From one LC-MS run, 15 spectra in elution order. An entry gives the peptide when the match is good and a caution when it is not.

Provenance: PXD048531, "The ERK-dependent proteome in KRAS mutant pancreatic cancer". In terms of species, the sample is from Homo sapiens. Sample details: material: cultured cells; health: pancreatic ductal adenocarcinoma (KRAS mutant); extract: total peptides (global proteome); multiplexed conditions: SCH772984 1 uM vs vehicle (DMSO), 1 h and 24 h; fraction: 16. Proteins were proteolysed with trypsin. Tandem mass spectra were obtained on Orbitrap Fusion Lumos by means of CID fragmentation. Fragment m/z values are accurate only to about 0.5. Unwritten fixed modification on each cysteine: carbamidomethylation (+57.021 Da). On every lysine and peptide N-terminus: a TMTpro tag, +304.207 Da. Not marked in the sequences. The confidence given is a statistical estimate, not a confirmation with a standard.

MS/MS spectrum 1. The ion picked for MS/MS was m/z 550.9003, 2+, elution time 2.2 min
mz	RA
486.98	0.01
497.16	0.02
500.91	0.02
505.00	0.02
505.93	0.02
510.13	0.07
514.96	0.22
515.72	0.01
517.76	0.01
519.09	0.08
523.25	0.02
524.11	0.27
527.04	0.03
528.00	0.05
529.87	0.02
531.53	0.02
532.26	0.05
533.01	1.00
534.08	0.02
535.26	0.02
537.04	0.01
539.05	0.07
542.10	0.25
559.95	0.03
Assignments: none made
Proposed peptides: no confident match
Precursor neutral mass: 1099.786 Da

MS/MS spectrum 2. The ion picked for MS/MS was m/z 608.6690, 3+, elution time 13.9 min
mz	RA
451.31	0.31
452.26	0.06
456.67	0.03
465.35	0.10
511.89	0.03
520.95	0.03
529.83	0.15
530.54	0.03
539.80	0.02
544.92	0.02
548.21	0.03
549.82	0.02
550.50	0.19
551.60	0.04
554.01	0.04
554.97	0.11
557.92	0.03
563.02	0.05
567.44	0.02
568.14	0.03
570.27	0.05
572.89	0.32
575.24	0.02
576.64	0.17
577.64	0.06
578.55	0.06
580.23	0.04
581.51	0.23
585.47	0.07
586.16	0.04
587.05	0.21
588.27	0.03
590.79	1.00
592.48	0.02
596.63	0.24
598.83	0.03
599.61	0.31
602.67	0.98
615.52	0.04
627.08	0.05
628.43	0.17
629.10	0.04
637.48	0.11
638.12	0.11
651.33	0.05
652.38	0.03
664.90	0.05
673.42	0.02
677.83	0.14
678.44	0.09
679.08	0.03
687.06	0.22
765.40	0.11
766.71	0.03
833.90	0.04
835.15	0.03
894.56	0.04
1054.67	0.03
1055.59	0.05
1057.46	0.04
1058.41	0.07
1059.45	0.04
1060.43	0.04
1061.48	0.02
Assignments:
451.31,y1 +K
550.50,y2 +V
651.33,y3 +T
765.40,y4 +N
894.56,y5 +E
511.89,y6++ +Q
570.27,b2 +QH
465.35,b6++
1058.41,b7 +E
529.83,b7++
587.05,b8++ +N
637.48,b9++ +T
628.43,b9-H2O++
677.83,b10-H2O++
687.06,b10++ or y10-H2O++
602.67,prec-H2O+++
452.26,y1 isotope
551.60,y2 isotope
652.38,y3 isotope
1059.45,b7 isotope
Proposed peptides: {"QHSSGQENTVK picked at isotope +1": "more likely than not, 75%"}
Precursor neutral mass: 1822.985 Da (M+1 peak)

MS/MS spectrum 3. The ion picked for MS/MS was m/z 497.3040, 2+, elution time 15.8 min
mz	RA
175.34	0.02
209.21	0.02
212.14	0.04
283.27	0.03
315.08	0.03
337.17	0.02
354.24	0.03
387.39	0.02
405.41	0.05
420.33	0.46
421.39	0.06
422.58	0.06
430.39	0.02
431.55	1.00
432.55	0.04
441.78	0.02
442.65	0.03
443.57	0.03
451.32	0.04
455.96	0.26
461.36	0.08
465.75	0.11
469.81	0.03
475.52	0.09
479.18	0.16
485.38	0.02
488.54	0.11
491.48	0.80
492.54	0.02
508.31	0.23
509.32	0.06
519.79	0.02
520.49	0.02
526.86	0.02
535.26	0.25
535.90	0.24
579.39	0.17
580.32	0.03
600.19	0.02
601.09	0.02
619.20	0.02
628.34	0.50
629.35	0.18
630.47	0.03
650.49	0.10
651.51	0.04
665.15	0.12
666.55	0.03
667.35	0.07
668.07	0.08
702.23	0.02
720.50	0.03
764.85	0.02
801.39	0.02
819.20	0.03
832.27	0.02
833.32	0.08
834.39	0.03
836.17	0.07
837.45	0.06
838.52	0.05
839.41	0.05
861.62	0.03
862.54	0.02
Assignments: none made
Proposed peptides: unassigned
Precursor neutral mass: 992.593 Da

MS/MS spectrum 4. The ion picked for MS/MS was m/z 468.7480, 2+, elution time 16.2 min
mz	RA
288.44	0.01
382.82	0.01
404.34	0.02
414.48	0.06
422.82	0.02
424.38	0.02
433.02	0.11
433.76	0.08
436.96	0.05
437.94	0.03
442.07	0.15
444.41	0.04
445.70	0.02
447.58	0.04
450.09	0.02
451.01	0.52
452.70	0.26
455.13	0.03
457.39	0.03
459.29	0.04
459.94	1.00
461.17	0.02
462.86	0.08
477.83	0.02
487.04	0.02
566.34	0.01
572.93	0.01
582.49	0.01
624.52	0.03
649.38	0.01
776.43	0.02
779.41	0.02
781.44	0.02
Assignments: none made
Proposed peptides: unassigned
Precursor neutral mass: 935.481 Da

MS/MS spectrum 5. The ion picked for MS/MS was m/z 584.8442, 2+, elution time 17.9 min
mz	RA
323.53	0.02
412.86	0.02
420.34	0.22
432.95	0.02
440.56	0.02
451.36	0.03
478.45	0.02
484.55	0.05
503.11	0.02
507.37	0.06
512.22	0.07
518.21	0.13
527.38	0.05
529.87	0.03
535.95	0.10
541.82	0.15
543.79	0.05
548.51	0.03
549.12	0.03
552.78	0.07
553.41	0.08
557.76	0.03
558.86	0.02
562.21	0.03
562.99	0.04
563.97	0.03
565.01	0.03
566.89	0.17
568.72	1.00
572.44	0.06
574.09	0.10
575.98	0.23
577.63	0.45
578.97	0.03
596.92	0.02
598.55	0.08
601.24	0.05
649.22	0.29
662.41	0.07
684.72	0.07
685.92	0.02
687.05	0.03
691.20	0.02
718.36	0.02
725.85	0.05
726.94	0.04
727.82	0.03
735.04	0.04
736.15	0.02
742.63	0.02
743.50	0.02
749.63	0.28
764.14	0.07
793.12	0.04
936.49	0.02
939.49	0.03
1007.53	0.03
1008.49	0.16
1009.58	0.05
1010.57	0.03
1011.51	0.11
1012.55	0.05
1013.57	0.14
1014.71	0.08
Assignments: none made
Proposed peptides: unidentified
Precursor neutral mass: 1167.674 Da

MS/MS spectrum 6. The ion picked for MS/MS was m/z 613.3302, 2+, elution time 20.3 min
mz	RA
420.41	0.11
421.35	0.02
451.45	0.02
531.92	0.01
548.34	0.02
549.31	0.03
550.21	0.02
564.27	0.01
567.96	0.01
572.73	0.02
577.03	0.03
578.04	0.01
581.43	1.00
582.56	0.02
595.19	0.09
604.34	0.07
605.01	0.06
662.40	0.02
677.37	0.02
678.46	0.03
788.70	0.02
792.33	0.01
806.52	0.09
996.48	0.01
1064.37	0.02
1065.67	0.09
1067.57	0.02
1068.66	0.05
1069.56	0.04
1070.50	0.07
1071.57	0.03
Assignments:
549.31,y4
806.52,y7 +SGI
420.41,b1 +D
564.27,b3 +SG
677.37,b4 +I
604.34,prec-H2O++
421.35,b1 isotope
Proposed peptides: {"DSGIITCR": "less likely, 20%", "EM[Oxidation]ALATNR": "less likely, 10%"}
The fragments do not clearly separate these candidates.
Precursor neutral mass: 1224.646 Da

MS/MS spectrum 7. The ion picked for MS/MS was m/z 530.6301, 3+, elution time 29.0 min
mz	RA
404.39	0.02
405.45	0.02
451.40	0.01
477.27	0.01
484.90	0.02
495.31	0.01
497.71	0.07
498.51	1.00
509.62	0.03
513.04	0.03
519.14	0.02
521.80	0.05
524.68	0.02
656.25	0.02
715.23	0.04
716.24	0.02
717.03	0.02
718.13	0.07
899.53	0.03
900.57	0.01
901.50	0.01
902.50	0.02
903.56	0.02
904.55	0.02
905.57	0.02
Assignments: none made
Proposed peptides: {"TFRDEEGK": "about even, 60%"}
Precursor neutral mass: 1588.868 Da

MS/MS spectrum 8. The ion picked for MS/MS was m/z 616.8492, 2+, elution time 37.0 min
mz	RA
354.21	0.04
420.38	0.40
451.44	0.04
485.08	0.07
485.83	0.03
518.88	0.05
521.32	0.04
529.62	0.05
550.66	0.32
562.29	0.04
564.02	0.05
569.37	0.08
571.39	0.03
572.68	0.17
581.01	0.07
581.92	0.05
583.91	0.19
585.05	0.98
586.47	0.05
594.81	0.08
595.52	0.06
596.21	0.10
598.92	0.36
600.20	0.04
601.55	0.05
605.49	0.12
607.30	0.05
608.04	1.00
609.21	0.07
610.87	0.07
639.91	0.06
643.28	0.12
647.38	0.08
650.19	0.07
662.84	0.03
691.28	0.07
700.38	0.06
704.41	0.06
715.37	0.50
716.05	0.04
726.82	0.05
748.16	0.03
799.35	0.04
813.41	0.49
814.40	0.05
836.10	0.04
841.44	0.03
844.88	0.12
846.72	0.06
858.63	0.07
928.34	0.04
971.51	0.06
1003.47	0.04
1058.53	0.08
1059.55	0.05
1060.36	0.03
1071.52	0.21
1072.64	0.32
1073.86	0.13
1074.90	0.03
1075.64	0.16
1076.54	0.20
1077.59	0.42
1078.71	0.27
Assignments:
700.38,y7
813.41,y8 +L
420.38,b1 +D
647.38,b3 +LN
704.41,b4 +G
858.63,b6 +PG
971.51,b7 +L
1058.53,b8 +S
569.37,y6-NH3
841.44,b6-NH3
608.04,prec-H2O++
814.40,y8 isotope
1059.55,b8 isotope
Proposed peptides: {"DLNGPGLSR": "highly likely, 90%"}
Modifications: only the fixed ones
Share of listed intensity explained: 28%
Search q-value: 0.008
Protein match: Regulation of nuclear pre-mRNA domain-containing protein 2 (RPRD2, Q5VT52)
Precursor neutral mass: 1231.684 Da
Order not shown by the fragments: P5-G6

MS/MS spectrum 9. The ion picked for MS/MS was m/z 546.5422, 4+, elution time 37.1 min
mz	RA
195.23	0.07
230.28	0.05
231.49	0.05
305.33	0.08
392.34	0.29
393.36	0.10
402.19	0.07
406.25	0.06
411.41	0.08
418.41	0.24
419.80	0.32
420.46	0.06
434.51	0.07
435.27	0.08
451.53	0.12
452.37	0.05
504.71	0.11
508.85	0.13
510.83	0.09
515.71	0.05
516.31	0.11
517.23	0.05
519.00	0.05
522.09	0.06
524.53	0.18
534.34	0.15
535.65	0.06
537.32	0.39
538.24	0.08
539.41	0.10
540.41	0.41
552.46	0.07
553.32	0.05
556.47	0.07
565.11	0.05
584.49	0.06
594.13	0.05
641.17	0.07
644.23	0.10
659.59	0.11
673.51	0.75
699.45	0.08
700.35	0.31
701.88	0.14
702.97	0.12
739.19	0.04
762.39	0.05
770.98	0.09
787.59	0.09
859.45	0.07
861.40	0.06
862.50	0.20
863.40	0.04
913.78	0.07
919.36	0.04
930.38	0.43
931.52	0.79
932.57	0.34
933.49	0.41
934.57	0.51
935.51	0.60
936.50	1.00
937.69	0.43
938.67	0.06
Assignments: none made
Proposed peptides: none found
Precursor neutral mass: 2182.140 Da

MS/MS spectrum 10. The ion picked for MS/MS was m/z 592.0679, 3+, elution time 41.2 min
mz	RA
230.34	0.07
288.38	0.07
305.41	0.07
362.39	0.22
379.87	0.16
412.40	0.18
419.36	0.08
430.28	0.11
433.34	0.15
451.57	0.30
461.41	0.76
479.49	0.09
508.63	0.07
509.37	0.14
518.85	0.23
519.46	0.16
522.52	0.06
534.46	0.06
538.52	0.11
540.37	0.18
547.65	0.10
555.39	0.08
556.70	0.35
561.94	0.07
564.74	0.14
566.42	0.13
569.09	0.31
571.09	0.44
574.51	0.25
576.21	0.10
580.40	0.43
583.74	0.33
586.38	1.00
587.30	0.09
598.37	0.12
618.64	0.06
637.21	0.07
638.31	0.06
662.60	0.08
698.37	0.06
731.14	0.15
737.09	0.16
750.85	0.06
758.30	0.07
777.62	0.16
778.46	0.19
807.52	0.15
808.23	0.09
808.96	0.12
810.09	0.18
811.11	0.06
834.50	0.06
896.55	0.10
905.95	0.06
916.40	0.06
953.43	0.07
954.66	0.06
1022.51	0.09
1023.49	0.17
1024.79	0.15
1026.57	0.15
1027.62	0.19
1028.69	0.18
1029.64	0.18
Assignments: none made
Proposed peptides: no reliable match
Precursor neutral mass: 1773.182 Da

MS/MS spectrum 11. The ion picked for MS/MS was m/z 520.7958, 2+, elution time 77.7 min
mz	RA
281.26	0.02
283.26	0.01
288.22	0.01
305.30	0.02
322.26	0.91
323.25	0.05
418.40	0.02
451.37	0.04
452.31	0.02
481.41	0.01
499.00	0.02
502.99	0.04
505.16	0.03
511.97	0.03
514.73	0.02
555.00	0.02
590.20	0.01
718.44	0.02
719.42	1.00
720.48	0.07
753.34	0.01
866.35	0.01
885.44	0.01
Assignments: none made
Proposed peptides: no reliable match
Precursor neutral mass: 1039.577 Da

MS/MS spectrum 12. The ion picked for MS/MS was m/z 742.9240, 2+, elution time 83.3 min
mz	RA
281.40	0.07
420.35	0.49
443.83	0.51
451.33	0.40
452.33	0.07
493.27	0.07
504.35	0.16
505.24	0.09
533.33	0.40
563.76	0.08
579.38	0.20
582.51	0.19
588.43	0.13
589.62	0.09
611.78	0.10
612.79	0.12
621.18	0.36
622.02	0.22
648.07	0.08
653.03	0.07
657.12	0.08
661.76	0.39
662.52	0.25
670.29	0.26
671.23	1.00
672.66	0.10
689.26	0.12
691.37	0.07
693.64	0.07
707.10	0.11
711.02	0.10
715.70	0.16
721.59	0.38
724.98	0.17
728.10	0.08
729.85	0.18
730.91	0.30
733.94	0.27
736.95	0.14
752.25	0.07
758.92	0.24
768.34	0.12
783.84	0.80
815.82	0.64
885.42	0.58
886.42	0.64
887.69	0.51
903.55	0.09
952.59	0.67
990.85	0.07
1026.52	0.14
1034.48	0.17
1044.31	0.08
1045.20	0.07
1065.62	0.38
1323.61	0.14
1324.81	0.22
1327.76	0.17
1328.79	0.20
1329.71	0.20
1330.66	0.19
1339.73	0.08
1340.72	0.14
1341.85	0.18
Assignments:
451.33,y1 +K
582.51,y2 +M
768.34,y3 +W
952.59,y5 +PS
1065.62,y6 +L
420.35,b1 +D
533.33,b2 +L
903.55,b5 +PSW
1034.48,b6 +M
885.42,b5-H2O
733.94,prec-H2O++
452.33,y1 isotope
Proposed peptides: {"DLPSWMK": "more likely than not, 70%"}
Precursor neutral mass: 1483.833 Da

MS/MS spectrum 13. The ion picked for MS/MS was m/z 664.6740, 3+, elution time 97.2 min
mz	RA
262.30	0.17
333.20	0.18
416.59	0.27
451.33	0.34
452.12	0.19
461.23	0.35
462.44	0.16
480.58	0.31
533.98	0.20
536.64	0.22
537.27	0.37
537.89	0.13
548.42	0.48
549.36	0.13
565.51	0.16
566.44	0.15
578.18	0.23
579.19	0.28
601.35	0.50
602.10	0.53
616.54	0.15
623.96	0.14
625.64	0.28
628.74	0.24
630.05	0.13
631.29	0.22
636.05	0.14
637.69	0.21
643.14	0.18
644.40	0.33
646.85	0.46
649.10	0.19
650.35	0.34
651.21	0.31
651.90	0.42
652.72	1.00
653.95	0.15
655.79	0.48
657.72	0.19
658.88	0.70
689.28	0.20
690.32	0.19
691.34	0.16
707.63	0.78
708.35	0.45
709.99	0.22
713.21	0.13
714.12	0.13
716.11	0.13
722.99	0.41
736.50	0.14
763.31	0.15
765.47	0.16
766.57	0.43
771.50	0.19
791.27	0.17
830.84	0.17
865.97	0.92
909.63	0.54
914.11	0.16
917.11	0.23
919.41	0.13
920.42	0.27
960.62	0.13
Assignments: none made
Proposed peptides: none found
Precursor neutral mass: 1991.000 Da

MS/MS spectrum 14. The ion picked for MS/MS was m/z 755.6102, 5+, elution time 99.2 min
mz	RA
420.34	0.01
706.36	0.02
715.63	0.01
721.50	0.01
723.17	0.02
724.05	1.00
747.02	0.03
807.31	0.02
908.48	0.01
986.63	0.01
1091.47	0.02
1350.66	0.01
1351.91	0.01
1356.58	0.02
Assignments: none made
Proposed peptides: none found
Precursor neutral mass: 3773.015 Da

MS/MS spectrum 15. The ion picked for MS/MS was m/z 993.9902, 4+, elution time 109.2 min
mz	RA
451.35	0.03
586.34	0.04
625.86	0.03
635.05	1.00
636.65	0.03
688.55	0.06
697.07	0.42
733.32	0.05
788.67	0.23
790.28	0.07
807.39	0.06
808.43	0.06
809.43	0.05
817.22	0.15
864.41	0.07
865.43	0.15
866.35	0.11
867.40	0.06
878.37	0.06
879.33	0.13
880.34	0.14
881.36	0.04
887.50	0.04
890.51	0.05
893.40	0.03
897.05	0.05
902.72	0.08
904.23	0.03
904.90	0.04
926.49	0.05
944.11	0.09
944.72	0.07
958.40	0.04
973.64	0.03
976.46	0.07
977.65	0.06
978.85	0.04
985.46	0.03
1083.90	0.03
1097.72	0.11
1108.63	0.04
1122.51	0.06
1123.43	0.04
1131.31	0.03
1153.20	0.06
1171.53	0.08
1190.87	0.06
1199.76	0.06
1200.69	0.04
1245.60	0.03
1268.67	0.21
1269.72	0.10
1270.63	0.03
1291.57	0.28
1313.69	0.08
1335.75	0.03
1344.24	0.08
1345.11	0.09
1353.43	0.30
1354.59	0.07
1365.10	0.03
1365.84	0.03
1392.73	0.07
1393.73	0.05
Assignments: none made
Proposed peptides: no reliable match
Precursor neutral mass: 3971.932 Da